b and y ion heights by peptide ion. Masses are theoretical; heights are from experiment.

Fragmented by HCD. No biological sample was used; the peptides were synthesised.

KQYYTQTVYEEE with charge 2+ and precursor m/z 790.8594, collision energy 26
148.060 / 50 "y1", 277.103 / 44 "y2", 406.146 / 16 "y3", 420.224 / 10 "b3", 569.209 / 31 "y4", 583.287 / 19 "b4",
652.812 / 12 "b10++", 668.277 / 13 "y5", 812.394 / 15 "b6", 913.441 / 25 "b7", 1012.510 / 100 "b8", 1175.573 / 42 "b9",
1304.616 / 46 "b10", 1433.658 / 17 "b11"

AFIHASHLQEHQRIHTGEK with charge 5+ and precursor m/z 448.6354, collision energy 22
147.113 / 29 "y1", 217.616 / 9 "y4++", 219.113 / 89 "b2", 333.177 / 7 "y3", 382.696 / 9 "b7++", 424.548 / 9 "b11+++",
434.225 / 27 "y4", 484.767 / 12 "y8++", 492.595 / 61 "y12+++", 538.282 / 35 "y13+++", 567.292 / 9 "y14+++", 590.971 / 90 "y15+++",
617.818 / 34 "y10++", 636.658 / 100 "y16+++", 674.352 / 37 "y17+++", 681.847 / 10 "y11++"

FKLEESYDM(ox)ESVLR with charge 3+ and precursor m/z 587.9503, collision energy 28
175.119 / 23 "y1", 237.655 / 1 "y4++", 276.171 / 26 "b2", 288.203 / 27 "y2", 367.690 / 3 "b6++", 375.694 / 14 "y6++",
387.271 / 30 "y3", 389.255 / 10 "b3", 433.208 / 11 "y7++", 474.303 / 100 "y4", 506.735 / 13 "b8++", 514.740 / 9 "y8++",
518.297 / 10 "b4", 558.255 / 4 "y9++", 580.252 / 7 "b9++", 603.346 / 85 "y5", 644.774 / 2 "b10++", 647.340 / 12 "b5",
688.290 / 1 "b11++", 734.372 / 21 "b6", 743.840 / 2 "y12++", 750.381 / 31 "y6", 807.888 / 1 "y13++", 865.408 / 35 "y7",
897.435 / 10 "b7", 1012.462 / 32 "b8", 1028.472 / 4 "y8", 1115.504 / 4 "y9", 1159.498 / 6 "b9", 1244.546 / 2 "y10",
1288.540 / 1 "b10"

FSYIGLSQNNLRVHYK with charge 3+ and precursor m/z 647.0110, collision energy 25
147.113 / 1 "y1", 235.108 / 9 "b2", 310.176 / 1 "y2", 398.171 / 10 "b3", 447.235 / 1 "y3", 511.255 / 5 "b4",
522.291 / 1 "y8++", 546.303 / 1 "y4", 568.277 / 1 "b5", 586.320 / 3 "y9++", 629.836 / 15 "y10++", 681.361 / 1 "b6",
686.378 / 11 "y11++", 714.889 / 100 "y12++", 771.431 / 38 "y13++", 852.963 / 36 "y14++", 896.479 / 17 "y15++"

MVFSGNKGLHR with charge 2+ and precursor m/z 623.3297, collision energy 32
175.119 / 29 "y1", 231.116 / 46 "b2", 312.178 / 8 "y2", 378.185 / 10 "b3", 391.225 / 8 "y7++", 425.262 / 3 "y3",
434.741 / 25 "y8++", 482.283 / 24 "y4", 508.275 / 100 "y9++", 557.809 / 27 "y10++", 610.378 / 10 "y5", 724.421 / 8 "y6",
781.443 / 30 "y7", 821.397 / 2 "b8", 868.475 / 49 "y8", 934.482 / 3 "b9", 1015.543 / 75 "y9", 1071.540 / 4 "b10",
1114.612 / 7 "y10"

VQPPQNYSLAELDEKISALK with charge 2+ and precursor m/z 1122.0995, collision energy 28
228.134 / 2 "b2", 260.197 / 1 "y2", 418.266 / 1 "y4", 531.350 / 1 "y5", 659.445 / 1 "y6", 788.488 / 1 "y7",
827.405 / 1 "b7", 903.515 / 1 "y8", 911.483 / 1 "y16++", 960.010 / 2 "y17++", 1008.536 / 100 "y18++", 1072.565 / 1 "y19++",
1145.641 / 1 "y10", 1216.678 / 1 "y11", 1329.762 / 1 "y12", 1416.794 / 1 "y13", 1579.858 / 1 "y14"

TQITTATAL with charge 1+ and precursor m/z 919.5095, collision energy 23
230.114 / 15 "b2", 304.187 / 4 "y3", 343.198 / 19 "b3", 444.245 / 26 "b4", 476.271 / 16 "y5", 545.293 / 19 "b5",
577.319 / 30 "y6", 616.330 / 83 "b6", 690.403 / 16 "y7", 717.378 / 82 "b7", 788.415 / 100 "b8"

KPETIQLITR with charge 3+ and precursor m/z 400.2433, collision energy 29
175.119 / 46 "y1", 195.129 / 4 "y3++", 226.155 / 16 "b2", 276.167 / 56 "y2", 355.198 / 8 "b3", 389.251 / 86 "y3",
456.245 / 58 "b4", 502.335 / 100 "y4", 569.329 / 62 "b5", 630.393 / 22 "y5", 697.388 / 24 "b6", 810.472 / 5 "b7"

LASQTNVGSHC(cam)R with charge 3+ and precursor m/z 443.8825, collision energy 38
175.119 / 43 "y1", 185.128 / 19 "b2", 280.124 / 7 "y4++", 308.635 / 7 "y5++", 335.150 / 13 "y2", 358.169 / 5 "y6++",
465.714 / 10 "y8++", 472.209 / 12 "y3", 559.241 / 14 "y4", 616.262 / 100 "y5", 715.330 / 23 "y6", 829.373 / 29 "y7",
930.421 / 34 "y8"

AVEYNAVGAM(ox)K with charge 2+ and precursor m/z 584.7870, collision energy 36
147.113 / 8 "y1", 171.113 / 100 "b2", 294.148 / 30 "y2", 300.155 / 25 "b3", 365.185 / 14 "y3", 422.207 / 81 "y4",
521.275 / 34 "y5", 549.268 / 2 "y10++", 577.262 / 4 "b5", 592.312 / 25 "y6", 648.299 / 1 "b6", 706.355 / 27 "y7",
869.419 / 22 "y8", 998.461 / 17 "y9"

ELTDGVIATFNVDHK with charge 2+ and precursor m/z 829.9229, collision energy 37
147.113 / 29 "y1", 243.134 / 55 "b2", 284.172 / 72 "y2", 344.182 / 8 "b3", 399.199 / 34 "y3", 459.209 / 7 "b4",
516.230 / 11 "b5", 612.310 / 30 "y5", 615.298 / 8 "b6", 759.378 / 30 "y6", 860.426 / 49 "y7", 931.463 / 87 "y8",
1044.547 / 100 "y9", 1200.637 / 21 "y11", 1315.664 / 13 "y12", 1375.674 / 49 "b13"

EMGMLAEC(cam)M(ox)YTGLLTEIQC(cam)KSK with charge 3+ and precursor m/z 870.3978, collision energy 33
147.113 / 40 "y1", 234.145 / 32 "y2", 318.112 / 72 "b3", 650.329 / 54 "y5", 763.413 / 36 "y6", 892.456 / 68 "y7",
924.439 / 68 "y15++", 988.960 / 40 "y16++", 993.503 / 100 "y8", 1024.479 / 32 "y17++", 1081.021 / 39 "y18++", 1106.587 / 81 "y9",
1276.693 / 85 "y11", 1377.741 / 45 "y12"

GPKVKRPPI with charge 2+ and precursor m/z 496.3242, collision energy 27
132.102 / 7 "y1", 155.081 / 36 "b2", 229.155 / 7 "y2", 283.176 / 35 "b3", 326.207 / 28 "y3", 382.245 / 55 "b4",
382.250 / 55 "b7++", 419.287 / 49 "y7++", 467.813 / 15 "y8++", 482.309 / 18 "y4", 610.404 / 95 "y5", 666.441 / 20 "b6",
709.472 / 100 "y6", 837.567 / 36 "y7"

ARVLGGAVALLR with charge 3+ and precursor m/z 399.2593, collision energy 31
175.119 / 14 "y1", 201.147 / 1 "y3++", 228.146 / 2 "b2", 236.666 / 1 "y4++", 277.674 / 1 "b6++", 286.200 / 2 "y5++",
288.203 / 19 "y2", 313.193 / 2 "b7++", 327.214 / 2 "b3", 362.727 / 1 "b8++", 398.245 / 1 "b9++", 401.287 / 35 "y3",
440.298 / 2 "b4", 472.324 / 100 "y4", 497.319 / 3 "b5", 554.341 / 26 "b6", 562.867 / 1 "y11++", 571.393 / 17 "y5",
625.378 / 74 "b7", 642.430 / 1 "y6", 699.451 / 1 "y7", 724.446 / 10 "b8", 756.473 / 1 "y8", 795.484 / 3 "b9"